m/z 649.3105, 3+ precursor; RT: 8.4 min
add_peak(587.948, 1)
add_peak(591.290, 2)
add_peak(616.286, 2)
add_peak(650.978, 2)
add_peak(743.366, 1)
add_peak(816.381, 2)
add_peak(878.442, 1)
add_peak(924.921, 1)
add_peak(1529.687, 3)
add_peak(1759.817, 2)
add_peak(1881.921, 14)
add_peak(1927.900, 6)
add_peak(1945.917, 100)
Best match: VSQM(ox)TRPDHISNM(ox)EIR - fairly confident
Chemical formula: C78H132N26O28S2 | Precursor error: -2.5 ppm | Intensity explained: 82% | Bond coverage: 6 of 15 | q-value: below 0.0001 | Residues the ladder does not order: M4-H9, S11-M13, E14-R16
Fragment assignments: 878.442: y7, 816.381: y13^2+, 1759.817: y14, 616.286: y15^3+, 591.290: b10^2+, 1529.687: b13, 1945.917: precursor

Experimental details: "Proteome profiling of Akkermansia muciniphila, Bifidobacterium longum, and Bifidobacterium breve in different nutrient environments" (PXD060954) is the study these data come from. Sample organism: Akkermansia muciniphila ATCC BAA-835. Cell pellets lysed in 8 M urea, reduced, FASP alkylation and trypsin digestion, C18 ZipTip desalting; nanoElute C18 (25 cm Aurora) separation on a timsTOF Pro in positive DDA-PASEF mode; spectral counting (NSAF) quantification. Conditions of this sample: strain: ATCC BAA-835; treatment: monoculture; medium: BHI base medium; material: cell pellet; time: 24 h. Peptides were generated by digestion with trypsin. Analysis was carried out on timsTOF Pro.